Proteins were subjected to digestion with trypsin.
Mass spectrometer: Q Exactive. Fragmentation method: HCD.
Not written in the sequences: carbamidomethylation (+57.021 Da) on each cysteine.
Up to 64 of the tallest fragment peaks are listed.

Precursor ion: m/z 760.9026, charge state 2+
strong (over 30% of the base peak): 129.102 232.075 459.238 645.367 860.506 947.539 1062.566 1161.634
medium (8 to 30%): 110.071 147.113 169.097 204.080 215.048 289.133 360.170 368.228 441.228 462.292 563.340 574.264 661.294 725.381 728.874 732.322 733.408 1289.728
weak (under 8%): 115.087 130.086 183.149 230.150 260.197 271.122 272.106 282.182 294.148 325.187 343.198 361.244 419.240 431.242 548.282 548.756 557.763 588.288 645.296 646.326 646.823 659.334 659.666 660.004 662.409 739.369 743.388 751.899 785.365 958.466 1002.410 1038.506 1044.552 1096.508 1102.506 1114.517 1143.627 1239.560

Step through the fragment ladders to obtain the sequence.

At charge 2+, a precursor m/z of 760.9026 gives a neutral mass of 1519.791 Da.

y fragments, read from the C-terminus, starting with one water and one proton (19.018):
y1 147.113: +128.095 = K
y2 260.197: +113.084 = L/I
y3 361.244: +101.047 = T
y4 462.292: +101.048 = T
y5 563.340: +101.048 = T
y6 662.409: +99.069 = V
y8 860.506: +198.097 = a gap, perhaps P + T
y9 947.539: +87.033 = S
y10 1062.566: +115.027 = D
y11 1161.634: +99.068 = V
y12 1289.728: +128.094 = K
Intact peptide (MH+) less the final y ion: 231.07 = a gap, perhaps A + C(+57.02)

b series, reading in from the N-terminus, initial value a proton (1.007):
b2 232.075: +231.068 = a gap, perhaps A + C(+57.02)
b3 360.170: +128.095 = K
b4 459.238: +99.068 = V
b5 574.264: +115.026 = D
b6 661.294: +87.030 = S
b? 958.466: +297.172 = a gap (residues unknown)

Putting the steps together: <gap 231.068>KVDS<gap 198.097>VTTTLK. This is not a full sequence. Each L may be isoleucine.

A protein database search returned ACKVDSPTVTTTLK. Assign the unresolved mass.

231.068 Da is AC(+57.02), whose residues add up to 231.068.
198.097 Da is PT, whose residues add up to 198.100.
The whole peptide comes to 1519.792 Da, against 1519.791 measured.

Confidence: high
Annotated peaks: {"147.113": "y1", "260.197": "y2", "361.244": "y3", "462.292": "y4", "563.340": "y5", "662.409": "y6", "860.506": "y8", "947.539": "y9", "1062.566": "y10", "1161.634": "y11", "1289.728": "y12", "645.367": "y12++", "725.381": "y13++", "232.075": "b2", "360.170": "b3", "459.238": "b4", "574.264": "b5", "661.294": "b6", "958.466": "b9", "129.102": "y1-H2O", "130.086": "y1-NH3", "1044.552": "y10-H2O", "1143.627": "y11-H2O", "441.228": "b4-H2O", "204.080": "a2", "431.242": "a4", "751.899": "parent-H2O++", "289.133": "internal-CK", "343.198": "internal-KVD"}